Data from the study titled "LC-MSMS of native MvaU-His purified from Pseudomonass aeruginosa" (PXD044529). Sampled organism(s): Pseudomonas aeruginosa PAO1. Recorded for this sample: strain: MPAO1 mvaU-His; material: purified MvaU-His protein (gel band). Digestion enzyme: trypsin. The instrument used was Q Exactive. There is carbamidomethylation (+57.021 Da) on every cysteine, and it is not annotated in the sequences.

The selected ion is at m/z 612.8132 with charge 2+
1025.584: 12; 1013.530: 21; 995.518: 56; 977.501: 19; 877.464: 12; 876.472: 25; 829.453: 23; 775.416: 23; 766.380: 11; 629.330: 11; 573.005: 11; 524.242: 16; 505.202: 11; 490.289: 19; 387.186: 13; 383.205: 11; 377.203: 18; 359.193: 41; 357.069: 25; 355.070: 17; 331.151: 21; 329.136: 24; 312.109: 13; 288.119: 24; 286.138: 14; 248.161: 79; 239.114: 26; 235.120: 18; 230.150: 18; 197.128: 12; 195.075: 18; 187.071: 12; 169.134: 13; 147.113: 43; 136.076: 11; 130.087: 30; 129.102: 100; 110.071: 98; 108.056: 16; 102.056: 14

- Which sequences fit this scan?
  - NPHTGEVIETK: confident

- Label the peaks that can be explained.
    129.102 y1-H2O
  110.071 immonium H
  248.161 y2
  995.518 y9-H2O
  147.113 y1
  359.193 y3-H2O
  130.087 y1-NH3
  239.114 int HT
  876.472 y8
  288.119 int TGE
  775.416 y7
  331.151 b3-H2O
  1013.530 y9
  490.289 y4
  377.203 y3
  230.150 y2-H2O
  195.075 b2-NH3
  235.120 int PH
  102.056 immonium E
  286.138 int GEV
  387.186 int TGEV
  187.071 int GE